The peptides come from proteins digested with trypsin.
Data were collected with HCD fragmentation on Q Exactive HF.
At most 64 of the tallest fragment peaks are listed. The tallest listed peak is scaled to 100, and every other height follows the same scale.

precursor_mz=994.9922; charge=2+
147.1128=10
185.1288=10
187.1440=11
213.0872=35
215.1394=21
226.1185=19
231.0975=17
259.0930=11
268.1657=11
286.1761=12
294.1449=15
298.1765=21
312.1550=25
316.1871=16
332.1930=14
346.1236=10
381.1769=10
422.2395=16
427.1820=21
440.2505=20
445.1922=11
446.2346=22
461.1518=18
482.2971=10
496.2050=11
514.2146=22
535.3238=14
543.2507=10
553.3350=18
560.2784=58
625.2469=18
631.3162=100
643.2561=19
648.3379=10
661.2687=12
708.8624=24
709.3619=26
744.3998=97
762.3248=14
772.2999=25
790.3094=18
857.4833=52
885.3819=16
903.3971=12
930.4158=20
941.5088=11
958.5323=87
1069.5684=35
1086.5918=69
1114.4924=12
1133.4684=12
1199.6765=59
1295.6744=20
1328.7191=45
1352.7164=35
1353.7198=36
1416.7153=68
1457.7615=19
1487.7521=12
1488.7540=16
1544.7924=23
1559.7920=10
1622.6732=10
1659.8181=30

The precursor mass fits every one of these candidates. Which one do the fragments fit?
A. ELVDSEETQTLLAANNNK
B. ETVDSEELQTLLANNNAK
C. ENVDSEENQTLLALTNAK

Option B: ETVDSEELQTLLANNNAK.

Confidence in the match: 0.99
Marked peaks: y1 (147.1128); int. LA (185.1288); int. TL-28 (187.1440); b2-18 (213.0872); int. TL (215.1394); b2 (231.0975); int. EE (259.0930); b3-18 (312.1550); y3 (332.1930); int. SEE (346.1236); b4-18 (427.1820); b4 (445.1922); y4 (446.2346); int. DSEE (461.1518); b5-18 (514.2146); y5-17 (543.2507); y5 (560.2784); y6 (631.3162); b6-18 (643.2561); b6 (661.2687); y7 (744.3998); b7-18 (772.2999); b7 (790.3094); y8 (857.4833); b8-18 (885.3819); b8 (903.3971); y9-17 (941.5088); y9 (958.5323); y10-17 (1069.5684); y10 (1086.5918); b10-18 (1114.4924); y11 (1199.6765); y12 (1328.7191); y13 (1457.7615); y14 (1544.7924); y15 (1659.8181)